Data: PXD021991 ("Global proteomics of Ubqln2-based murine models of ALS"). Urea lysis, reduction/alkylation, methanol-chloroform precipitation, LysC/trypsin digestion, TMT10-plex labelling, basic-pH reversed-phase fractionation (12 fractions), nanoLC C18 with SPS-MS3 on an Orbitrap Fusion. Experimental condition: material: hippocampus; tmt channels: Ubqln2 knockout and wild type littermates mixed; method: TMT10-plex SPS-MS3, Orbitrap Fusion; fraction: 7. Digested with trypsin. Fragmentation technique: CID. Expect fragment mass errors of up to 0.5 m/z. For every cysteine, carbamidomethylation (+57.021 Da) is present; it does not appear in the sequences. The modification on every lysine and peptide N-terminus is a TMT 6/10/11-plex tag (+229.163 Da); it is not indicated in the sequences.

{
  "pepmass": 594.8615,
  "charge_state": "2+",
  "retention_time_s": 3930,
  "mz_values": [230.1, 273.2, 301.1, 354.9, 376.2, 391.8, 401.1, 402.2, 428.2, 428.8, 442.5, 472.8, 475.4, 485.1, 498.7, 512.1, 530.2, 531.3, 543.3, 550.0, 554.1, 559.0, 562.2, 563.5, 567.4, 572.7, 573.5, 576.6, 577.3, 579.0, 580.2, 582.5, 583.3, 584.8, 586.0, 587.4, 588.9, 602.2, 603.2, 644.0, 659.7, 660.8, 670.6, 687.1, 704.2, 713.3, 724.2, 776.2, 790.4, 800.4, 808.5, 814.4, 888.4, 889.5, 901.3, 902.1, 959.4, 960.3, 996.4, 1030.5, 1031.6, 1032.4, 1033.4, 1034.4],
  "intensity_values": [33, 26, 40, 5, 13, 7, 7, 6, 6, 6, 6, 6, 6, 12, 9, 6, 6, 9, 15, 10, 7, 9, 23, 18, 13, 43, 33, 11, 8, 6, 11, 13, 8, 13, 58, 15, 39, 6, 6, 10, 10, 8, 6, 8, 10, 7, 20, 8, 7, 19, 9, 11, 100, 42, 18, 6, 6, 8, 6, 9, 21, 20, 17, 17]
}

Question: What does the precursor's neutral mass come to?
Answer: M = (m/z − 1.00728) × 2 = 1187.708 Da.

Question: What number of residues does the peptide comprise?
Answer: Its length is 9 residues.

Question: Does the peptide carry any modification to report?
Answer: None.

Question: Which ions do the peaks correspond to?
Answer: 704.2: y(6), 888.4: y(8) +PS, 301.1: b(1) +A, 485.1: b(3) +PS, 800.4: b(6) +TTL, 901.3: b(7) +T, 996.4: b(8)-H2O, 273.2: a(1), 586.0: precursor-H2O++, 889.5: y(8) isotope, 902.1: b(7) isotope

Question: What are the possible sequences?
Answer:
1) APSTTLTLR [0.95]

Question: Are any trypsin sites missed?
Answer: Missed sites: 0.

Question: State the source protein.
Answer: SH3 and multiple ankyrin repeat domains protein 3 (SHANK3, Q9BYB0, Homo sapiens), residues 759 to 767 (other genes whose proteins hold it: 1).